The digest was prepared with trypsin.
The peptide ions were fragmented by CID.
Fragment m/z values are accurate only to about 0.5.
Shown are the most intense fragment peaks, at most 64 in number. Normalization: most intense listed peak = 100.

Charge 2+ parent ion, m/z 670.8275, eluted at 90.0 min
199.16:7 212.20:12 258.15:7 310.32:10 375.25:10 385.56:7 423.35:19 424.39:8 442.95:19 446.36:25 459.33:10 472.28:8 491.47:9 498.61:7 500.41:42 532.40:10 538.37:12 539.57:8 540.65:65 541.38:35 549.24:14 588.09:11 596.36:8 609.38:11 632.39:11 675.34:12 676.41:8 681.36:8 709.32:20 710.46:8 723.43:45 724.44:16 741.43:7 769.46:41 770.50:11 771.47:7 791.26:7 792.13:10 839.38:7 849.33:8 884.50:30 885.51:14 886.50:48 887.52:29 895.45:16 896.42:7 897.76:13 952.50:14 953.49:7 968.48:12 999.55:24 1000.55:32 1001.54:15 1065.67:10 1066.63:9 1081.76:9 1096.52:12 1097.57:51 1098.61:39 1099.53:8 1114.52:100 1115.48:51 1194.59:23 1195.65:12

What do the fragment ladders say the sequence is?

Charge 2+ and m/z 670.8275 put the neutral mass of the precursor at 1339.640 Da.

y-ion series, C-terminus onward, starting at 19.018 (water plus a proton):
y(n) 446.36: +427.34 = a gap, left open
y(n) 632.39: +186.03 = W
y(n) 769.46: +137.07 = H
y(n) 884.50: +115.04 = D
y(n) 999.55: +115.05 = D
y(n) 1114.52: +114.97 = D
From the final y ion to the whole peptide (MH+): 226.13 = tentatively E + P, or L/I + L/I, order unknown

Reading the b ions from the N-terminus, with a proton (1.007) as the start:
b(n) 709.32: +708.31 = a gap, left open
b(n) 895.45: +186.13 = W
b(n) 952.50: +57.05 = G
b(n) 1065.67: +113.17 = L/I
b(n) 1194.59: +128.92 = E
From the final b ion to the full peptide (MH+, water subtracted): 128.05 = K/Q

Together the steps give [226.13]DDDHWGLE(K/Q), with each open stretch written as its mass. L = Leu or Ile.

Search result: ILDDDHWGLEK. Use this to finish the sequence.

Gap 226.13 -> IL (226.168)
Its calculated mass is 1339.641 Da, and the precursor gives 1339.640.

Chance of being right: 99%
Ion assignments:
a(2) 199.16
y(2)-H2O 258.15
y(7)++ 442.95
y(4) 446.36
y(8)-H2O++ 491.47
y(8)++ 500.41
y(5) 632.39
a(6) 681.36
b(6) 709.32
b(6) isotope 710.46
y(6) 769.46
y(6) isotope 770.50
y(7) 884.50
y(7) isotope 885.51
b(7) 895.45
b(7) isotope 896.42
b(8) 952.50
b(8) isotope 953.49
y(8) 999.55
b(9) 1065.67
y(9)-H2O 1096.52
y(9) 1114.52
y(9) isotope 1115.48
b(10) 1194.59
b(10) isotope 1195.65